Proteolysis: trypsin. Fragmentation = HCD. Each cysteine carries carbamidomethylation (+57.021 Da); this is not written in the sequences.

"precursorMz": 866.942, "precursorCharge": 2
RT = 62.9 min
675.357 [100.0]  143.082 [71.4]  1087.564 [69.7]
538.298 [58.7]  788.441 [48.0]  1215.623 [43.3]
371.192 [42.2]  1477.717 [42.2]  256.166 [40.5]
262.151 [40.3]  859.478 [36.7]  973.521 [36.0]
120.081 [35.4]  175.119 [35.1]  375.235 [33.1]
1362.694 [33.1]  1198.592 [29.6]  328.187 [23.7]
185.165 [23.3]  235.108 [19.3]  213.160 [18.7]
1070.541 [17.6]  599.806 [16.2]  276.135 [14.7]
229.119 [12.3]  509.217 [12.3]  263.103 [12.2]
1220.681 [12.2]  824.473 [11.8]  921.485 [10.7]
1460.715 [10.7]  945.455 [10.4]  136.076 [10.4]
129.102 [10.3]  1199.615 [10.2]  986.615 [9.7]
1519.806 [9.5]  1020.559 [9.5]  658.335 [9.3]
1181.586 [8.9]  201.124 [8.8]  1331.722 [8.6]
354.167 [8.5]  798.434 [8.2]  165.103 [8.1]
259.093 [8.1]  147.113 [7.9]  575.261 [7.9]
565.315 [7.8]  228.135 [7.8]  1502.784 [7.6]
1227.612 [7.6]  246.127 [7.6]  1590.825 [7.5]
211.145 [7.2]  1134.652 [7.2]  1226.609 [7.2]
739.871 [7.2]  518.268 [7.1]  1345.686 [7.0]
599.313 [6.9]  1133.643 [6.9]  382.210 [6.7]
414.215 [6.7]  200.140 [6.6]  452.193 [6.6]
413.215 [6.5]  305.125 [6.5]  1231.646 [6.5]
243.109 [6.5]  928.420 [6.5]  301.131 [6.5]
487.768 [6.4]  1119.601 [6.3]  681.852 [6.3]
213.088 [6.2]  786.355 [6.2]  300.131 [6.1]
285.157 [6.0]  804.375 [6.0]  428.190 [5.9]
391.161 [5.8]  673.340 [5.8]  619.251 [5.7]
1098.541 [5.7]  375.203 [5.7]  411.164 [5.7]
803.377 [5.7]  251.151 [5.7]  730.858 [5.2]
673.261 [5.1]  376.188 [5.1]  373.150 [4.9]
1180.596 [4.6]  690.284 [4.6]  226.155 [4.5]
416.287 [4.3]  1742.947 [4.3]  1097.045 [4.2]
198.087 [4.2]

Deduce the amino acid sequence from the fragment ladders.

The precursor ion at m/z 866.942 carries charge 2+, so its neutral mass is 1731.869 Da.

The y series is read from the C-terminus and starts from water plus a proton (19.018):
y1 175.119: +156.101 = R
y2 262.151: +87.032 = S
y3 375.235: +113.084 = L/I
y4 538.298: +163.063 = Y
y5 675.357: +137.059 = H
y6 788.441: +113.084 = L/I
y7 859.478: +71.037 = A
y8 973.521: +114.043 = N
y9 1087.564: +114.043 = N
y10 1215.623: +128.059 = Q
y11 1362.694: +147.071 = F
y12 1477.717: +115.023 = D
Interval from the last y ion to the full peptide (MH+): 255.16 = a gap that fits R + V (order open)

b ladder, read from the N-terminal end, beginning with a proton (1.007):
b ion 143.082: +142.075 = tentatively A + A
b ion 256.166: +113.084 = L/I
b ion 371.192: +115.026 = D

The steps fix [142.075 Da]LDFQNNALHYLSR, where a mass stands for residues that they leave open. L is written for L/I.

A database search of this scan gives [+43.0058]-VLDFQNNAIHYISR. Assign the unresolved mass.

- [+43.0058]-V: calculated 142.074, observed 142.075
The peptide's calculated mass is 1731.869 Da.

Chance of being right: 99%
Fragment matches: F immonium 120.081; Y immonium 136.076; b1 143.082; y1 175.119; internal IS 201.124; internal LD 229.119; internal DF-CO 235.108; internal QN 243.109; internal IH 251.151; b2 256.166; y2 262.151; internal DF 263.103; internal FQ 276.135; internal NNA 300.131; internal HY 301.131; b3 371.192; y3 375.235; internal LDF 376.188; internal DFQ 391.161; internal NNAI 413.215; internal IHY 414.215; internal QNNA 428.190; y4 538.298; y10-H2O²⁺ 599.313; y10-NH3²⁺ 599.806; y5-NH3 658.335; y11-NH3²⁺ 673.340; y5 675.357; y11²⁺ 681.852; y6 788.441; y7 859.478; b8-NH3 928.420; y8 973.521; y9-NH3 1070.541; y9 1087.564; y10-NH3 1198.592; y10 1215.623; y11 1362.694; y12 1477.717